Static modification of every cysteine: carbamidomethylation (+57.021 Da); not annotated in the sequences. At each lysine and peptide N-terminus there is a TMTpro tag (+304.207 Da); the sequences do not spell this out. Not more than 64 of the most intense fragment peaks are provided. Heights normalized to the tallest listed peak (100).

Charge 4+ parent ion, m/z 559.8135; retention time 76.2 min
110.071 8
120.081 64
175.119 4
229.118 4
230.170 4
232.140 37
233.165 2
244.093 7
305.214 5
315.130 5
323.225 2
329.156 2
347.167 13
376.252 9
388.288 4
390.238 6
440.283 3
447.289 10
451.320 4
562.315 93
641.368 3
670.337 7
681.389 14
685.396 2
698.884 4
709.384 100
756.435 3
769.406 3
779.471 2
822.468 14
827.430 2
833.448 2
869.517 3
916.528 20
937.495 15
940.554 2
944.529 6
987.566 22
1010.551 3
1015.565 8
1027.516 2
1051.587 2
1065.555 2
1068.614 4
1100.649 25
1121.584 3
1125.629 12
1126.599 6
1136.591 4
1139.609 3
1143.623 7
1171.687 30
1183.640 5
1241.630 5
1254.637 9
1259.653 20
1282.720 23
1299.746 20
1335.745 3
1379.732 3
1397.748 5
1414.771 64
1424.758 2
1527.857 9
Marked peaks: b4 (709.384), b3 (562.315), F immonium (120.081), y10 (1414.771), y2 (232.140), y8 (1171.687), y7 (1100.649), y9-NH3 (1282.720), y6 (987.566), y9 (1299.746), y5 (916.528), b6 (937.495), b5 (822.468), a4 (681.389), y3 (347.167), b2 (447.289), b1 (376.252), y11 (1527.857), H immonium (110.071), DQ internal (244.093), y4 2+ (390.238), intact tag (305.214), y10-NH3 (1397.748), DQA internal (315.130), b8 (1136.591), y1 (175.119), ID internal (229.118), y10-H2O 2+ (698.884), AHKN(+0.98) internal (756.435), HKN(+0.98) internal (685.396), y4 (779.471), b7 (1065.555), y3-H2O (329.156)
ID: AADFIDQALAHKN(+0.98)GR
Certainty: confident
Mods: deamidation on N13 | Elemental formula: C86[13C]14H160N24[15N]4O29 | Calculated mass: 2235.2257 Da | Matched intensity: 82% | Bonds covered: 14 of 14 | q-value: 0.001 | Precursor neutral mass: 2235.225 Da | Residues whose order the peaks leave open: none

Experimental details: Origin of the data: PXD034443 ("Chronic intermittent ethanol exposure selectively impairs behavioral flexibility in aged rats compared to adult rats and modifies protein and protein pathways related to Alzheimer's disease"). Source species: Rattus norvegicus. The sample: material: hippocampus; time: young adult (8 weeks old at start); tmt mix: ethanol gavage and water gavage rats; fraction: 6. Proteins were cut into peptides with trypsin. What were the spectra measured on? Q Exactive HF.